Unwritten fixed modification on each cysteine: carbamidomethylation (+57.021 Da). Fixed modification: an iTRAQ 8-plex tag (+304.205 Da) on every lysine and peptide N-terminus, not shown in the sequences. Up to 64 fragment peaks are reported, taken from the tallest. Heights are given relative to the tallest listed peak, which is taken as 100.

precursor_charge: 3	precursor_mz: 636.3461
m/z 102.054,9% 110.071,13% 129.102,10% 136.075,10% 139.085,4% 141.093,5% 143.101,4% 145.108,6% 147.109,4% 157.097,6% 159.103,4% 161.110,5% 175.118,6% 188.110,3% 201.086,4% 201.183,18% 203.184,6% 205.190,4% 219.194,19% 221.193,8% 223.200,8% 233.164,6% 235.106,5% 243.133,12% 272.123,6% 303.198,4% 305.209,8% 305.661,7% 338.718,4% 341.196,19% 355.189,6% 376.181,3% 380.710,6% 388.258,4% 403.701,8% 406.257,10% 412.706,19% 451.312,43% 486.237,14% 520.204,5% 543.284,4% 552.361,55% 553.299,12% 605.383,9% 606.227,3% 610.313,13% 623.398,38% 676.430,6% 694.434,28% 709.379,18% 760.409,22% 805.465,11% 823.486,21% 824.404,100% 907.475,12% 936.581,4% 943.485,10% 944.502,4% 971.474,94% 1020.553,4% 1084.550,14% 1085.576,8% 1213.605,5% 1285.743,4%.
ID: TM(+15.99)GVDFIEAATK
Confidence: 99%
Error: -8.7 ppm
Matched intensity: 67%
Backbone bonds with an ion: 10 of 11
Observed mass: 1906.016 Da
What each peak is:
824.404  b5
971.474  b6
552.361  y2
451.312  y1
623.398  y3
694.434  y4
760.409  b5-CH4SO
709.379  b4
1084.550  b7
610.313  b3
907.475  b6-CH4SO
243.133  int(IE)
805.465  y5-H2O
406.257  b1
129.102  int(GV-CO)
943.485  a6
102.054  immonium E
605.383  y3-H2O
305.209  tag ion
272.123  int(GVD)
676.430  y4-H2O
157.097  int(GV)
1213.605  b8
338.718  y4-H2O++
303.198  y3-H2O++
1020.553  b7-CH4SO
201.086  int(EA)
944.502  a6 isotope
376.181  int(DFI)

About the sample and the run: Sample source (organism): Phaeodactylum tricornutum. Recorded for this sample: material: cells; fraction: fraction 2. These spectra were measured on LTQ Orbitrap Velos.